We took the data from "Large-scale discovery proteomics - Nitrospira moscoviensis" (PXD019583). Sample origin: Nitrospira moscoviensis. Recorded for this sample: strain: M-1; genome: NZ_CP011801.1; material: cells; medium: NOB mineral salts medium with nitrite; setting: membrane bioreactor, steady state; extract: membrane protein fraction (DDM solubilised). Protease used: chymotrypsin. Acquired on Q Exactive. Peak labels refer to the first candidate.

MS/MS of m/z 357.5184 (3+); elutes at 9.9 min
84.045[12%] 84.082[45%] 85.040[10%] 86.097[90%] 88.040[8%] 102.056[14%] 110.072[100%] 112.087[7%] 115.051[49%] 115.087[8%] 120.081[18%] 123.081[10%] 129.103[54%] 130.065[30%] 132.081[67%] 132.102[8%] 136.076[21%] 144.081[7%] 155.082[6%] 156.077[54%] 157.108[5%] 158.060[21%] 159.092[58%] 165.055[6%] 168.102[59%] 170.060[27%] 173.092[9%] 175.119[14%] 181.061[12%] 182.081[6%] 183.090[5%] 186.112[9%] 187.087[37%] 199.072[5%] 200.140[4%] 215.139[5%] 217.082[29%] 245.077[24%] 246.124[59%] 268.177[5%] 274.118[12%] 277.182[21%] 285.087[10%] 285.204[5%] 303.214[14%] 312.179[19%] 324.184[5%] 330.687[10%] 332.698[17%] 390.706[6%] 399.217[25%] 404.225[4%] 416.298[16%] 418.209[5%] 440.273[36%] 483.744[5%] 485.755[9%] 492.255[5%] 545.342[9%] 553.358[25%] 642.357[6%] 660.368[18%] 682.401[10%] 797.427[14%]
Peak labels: imm(H) (110.072), imm(L/I) (86.097), a2 (246.124), imm(W) (159.092), y1 (156.077), imm(K-NH3) (84.082), y3 (440.273), int. DE-CO (217.082), y6^2 (399.217), y4 (553.358), int. DE (245.077), y4^2 (277.182), y2 (312.179), y5-H2O^2 (332.698), y6 (797.427), imm(E) (102.056), imm(E-H2O) (84.045), b2 (274.118), y5 (682.401), imm(D) (88.040), imm(R-NH3) (112.087), y6-NH3^2 (390.706), y7^2 (492.255), int. KR (285.204), y7-NH3^2 (483.744)
Possible sequences:
  SWDEIKRH: high
Modified residues: none
Molecular formula: C47H71N15O14
Calculated mass: 1069.5305 Da
Bonds covered: 7 of 7
From protein: Putative Nitrite oxidoreductase, alpha subunit (NITMOv2_4538, A0A0K2GJY5)
Location: 889-896
Measured neutral mass: 1069.533 Da
Specificity: one end was not made by the enzyme
Residues whose order the peaks leave open: none